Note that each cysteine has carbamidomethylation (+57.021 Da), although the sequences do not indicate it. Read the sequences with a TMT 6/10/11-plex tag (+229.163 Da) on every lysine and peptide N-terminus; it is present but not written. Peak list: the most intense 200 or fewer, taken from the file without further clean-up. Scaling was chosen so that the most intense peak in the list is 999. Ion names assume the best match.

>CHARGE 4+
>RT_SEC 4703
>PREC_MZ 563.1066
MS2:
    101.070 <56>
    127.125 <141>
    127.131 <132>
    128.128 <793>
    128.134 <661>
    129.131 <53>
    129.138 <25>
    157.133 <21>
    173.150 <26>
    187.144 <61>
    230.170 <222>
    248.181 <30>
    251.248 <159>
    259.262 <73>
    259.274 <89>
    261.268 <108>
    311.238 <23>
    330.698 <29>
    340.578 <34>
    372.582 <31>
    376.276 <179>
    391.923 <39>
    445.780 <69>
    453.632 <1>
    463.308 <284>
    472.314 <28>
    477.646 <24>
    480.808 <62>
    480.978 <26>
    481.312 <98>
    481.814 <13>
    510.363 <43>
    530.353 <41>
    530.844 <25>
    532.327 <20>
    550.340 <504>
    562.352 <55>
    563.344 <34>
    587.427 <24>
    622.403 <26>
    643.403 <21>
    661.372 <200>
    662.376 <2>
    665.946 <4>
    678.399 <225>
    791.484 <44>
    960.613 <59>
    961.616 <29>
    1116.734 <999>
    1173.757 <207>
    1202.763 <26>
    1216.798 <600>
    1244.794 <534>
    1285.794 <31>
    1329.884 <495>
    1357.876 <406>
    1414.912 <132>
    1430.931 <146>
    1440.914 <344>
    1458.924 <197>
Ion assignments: 101.07 -> Q immonium, 127.13 -> tag reporter, 127.13 -> tag reporter, 128.13 -> tag reporter, 128.13 -> tag reporter, 129.13 -> tag reporter, 129.14 -> tag reporter, 230.17 -> tag ion, 330.70 -> y4-H2O++, 376.28 -> y1, 391.92 -> b5+++, 463.31 -> y2, 532.33 -> y3-H2O, 550.34 -> y3, 587.43 -> b1, 661.37 -> y4-NH3, 662.38 -> y4-NH3 M+1, 678.40 -> y4, 791.48 -> y5, 1116.73 -> b4, 1173.76 -> b5, 1216.80 -> a6, 1244.79 -> b6, 1329.88 -> a7, 1357.88 -> b7, 1430.93 -> a8, 1440.91 -> b8-H2O, 1458.92 -> b8
Assignment: KKGN(+0.98)GALTLQSSK - 0.98
Mods: deamidation on N4
Elemental formula: C88[13C]16H181N21[15N]4O28
Calculated monoisotopic mass: 2248.3926 Da
Precursor error: +2.1 ppm
Intensity explained: 83%
Source protein: Profilin (MGAL_10B003541, A0A8B6DWF4)
Residues: 108-120
Observed mass: 2248.397 Da

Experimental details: Sample species: Mytilus galloprovincialis. Sample details: material: oocytes; multiplexed conditions: seawater control, DMSO 1.5 M, ethylene glycol 1.5 M, each cryoprotectant with flash freezing or monitored slow freezing; fraction: 7. The sample was digested using trypsin. What were the spectra measured on? LTQ Orbitrap Elite.